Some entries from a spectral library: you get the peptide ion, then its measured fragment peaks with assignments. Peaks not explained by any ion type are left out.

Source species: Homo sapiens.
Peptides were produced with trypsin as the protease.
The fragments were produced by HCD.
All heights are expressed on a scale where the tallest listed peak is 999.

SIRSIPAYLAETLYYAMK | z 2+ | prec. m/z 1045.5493
104.053	127	immonium M
129.102	295	y1-H2O
130.087	221	y1-NH3
136.076	769	immonium Y
147.113	571	y1
235.109	98	int. AY
278.153	999	y2
299.142	90	int. YY-CO
327.135	109	int. YY
349.191	907	y3
357.226	121	b3
398.173	122	int. YYA
427.233	117	b4-NH3
501.294	286	b9²⁺
512.253	941	y4
529.349	80	a5
536.812	554	b10²⁺
557.340	440	b5
601.332	486	b11²⁺
642.850	960	b12-H2O²⁺
651.857	729	b12²⁺
675.317	526	y5
699.393	706	b13-H2O²⁺
708.399	177	b13²⁺
725.438	138	b7
788.407	131	y6
789.928	225	b14²⁺
871.468	122	b15²⁺
888.493	426	b8
889.457	180	y7
1001.581	457	b9
1018.500	120	y8
1036.544	235	parent-H2O²⁺
1072.614	287	b10
1089.528	164	y9
1201.656	397	b11
1284.685	245	b12-H2O
1302.703	400	b12
1387.797	211	a13
1415.792	716	b13
1533.766	357	y13
1550.852	229	a14
1578.854	786	b14
1713.920	248	a15
1741.920	496	b15
1812.959	645	b16
1943.992	313	b17
Estimated probability: 0.99

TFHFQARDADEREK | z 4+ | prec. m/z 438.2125
101.071	68	immonium Q
102.054	37	immonium E
110.071	369	immonium H
120.081	345	immonium F
129.102	97	y1-H2O
130.086	76	y1-NH3
147.113	95	y1
221.129	674	a2
249.123	46	b2
257.140	90	int. FH-CO
272.148	107	y4-H2O²⁺
281.153	453	y4²⁺
285.134	144	int. FH
376.184	186	y12⁴⁺
376.434	127	y12⁴⁺ isotope
386.182	78	b3
412.949	75	y13⁴⁺
413.202	71	y13⁴⁺ isotope
432.252	57	y3
433.706	68	parent-H2O⁴⁺
433.962	91	parent-H2O⁴⁺ isotope
434.214	36	parent-H2O⁴⁺ 2nd isotope
455.556	119	y11³⁺
501.242	999	y12³⁺
550.266	131	y13³⁺
561.300	62	y4
595.273	96	b10²⁺
600.786	68	y10-NH3²⁺
609.298	184	y10²⁺
674.320	51	y11-NH3²⁺
682.831	349	y11²⁺
Estimated probability: 0.99

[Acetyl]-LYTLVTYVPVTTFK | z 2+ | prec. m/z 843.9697
120.081	74	immonium F
128.107	22	a1
129.102	51	y1-H2O
130.086	27	y1-NH3
136.076	428	immonium Y
147.113	52	y1
156.102	22	b1
169.134	50	int. VP-CO
187.144	41	int. TL-CO
197.128	63	int. VP
201.123	49	int. VT
215.139	58	int. TL
237.123	89	int. YT-CO
247.108	241	int. YT-H2O
265.118	63	int. YT
280.165	44	int. PVT-H2O
294.181	64	y2
298.176	56	int. PVT
314.206	29	int. TLV
319.165	252	b2
346.178	35	int. VTY-H2O
360.192	67	int. YVP
364.186	37	int. VTY
392.219	41	a3
395.228	98	y3
397.243	31	int. VPVT
399.226	43	int. PVTT
402.202	999	b3-H2O
420.213	378	b3
496.277	147	y4
515.286	544	b4-H2O
533.297	217	b4
546.294	29	int. PVTTF
632.364	65	b5
674.388	33	y6-H2O
692.397	576	y6
715.405	74	b6-H2O
733.407	27	b6
791.465	225	y7
834.961	20	parent-H2O²⁺
878.464	25	b7-H2O
954.529	178	y8
1055.576	347	y9
1154.645	260	y10
1267.722	35	y11
Estimated probability: 0.99

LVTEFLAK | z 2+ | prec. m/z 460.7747
120.081	290	immonium F
129.102	262	y1-H2O
130.086	158	y1-NH3
147.112	179	y1
185.164	999	a2
200.139	25	y2-H2O
201.123	24	y2-NH3
203.103	64	int. TE-CO
213.160	160	b2
218.149	137	y2
231.096	183	int. TE
233.164	105	int. FL-CO
261.159	73	int. FL
277.118	73	int. EF
331.233	106	y3
378.166	251	int. TEF
478.301	169	y4
491.249	72	int. TEFL
607.346	29	y5
708.390	625	y6
789.446	69	y7-H2O
807.454	64	y7
Estimated probability: 0.99